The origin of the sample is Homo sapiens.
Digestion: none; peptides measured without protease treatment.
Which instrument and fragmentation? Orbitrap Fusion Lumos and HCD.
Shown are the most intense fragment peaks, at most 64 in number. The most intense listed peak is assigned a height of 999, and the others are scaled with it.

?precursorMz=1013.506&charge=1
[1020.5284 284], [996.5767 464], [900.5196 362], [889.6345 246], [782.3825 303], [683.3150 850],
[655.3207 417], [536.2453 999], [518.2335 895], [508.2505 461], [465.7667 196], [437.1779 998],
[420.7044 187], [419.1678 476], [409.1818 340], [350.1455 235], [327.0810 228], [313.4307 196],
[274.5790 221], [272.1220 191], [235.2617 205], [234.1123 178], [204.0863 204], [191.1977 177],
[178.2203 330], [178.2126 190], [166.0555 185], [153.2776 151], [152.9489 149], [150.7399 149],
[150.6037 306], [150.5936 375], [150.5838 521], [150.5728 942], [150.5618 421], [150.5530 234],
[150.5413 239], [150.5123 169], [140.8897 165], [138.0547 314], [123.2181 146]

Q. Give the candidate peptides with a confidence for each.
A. [Gln->pyro-Glu]-QTHSVFVNV
Confidence in the match: very strong, 99%

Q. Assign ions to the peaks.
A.
350.1455	b3
409.1818	a4
419.1678	b4-H2O
437.1779	b4
508.2505	a5
518.2335	b5-H2O
536.2453	b5
655.3207	a6
683.3150	b6
782.3825	b7

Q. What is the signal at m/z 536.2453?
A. Identity of m/z 536.2453: b5 - the first 5 residues (QTHSV), charge 1+.

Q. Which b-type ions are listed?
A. b3, b4, b5, b6 and b7.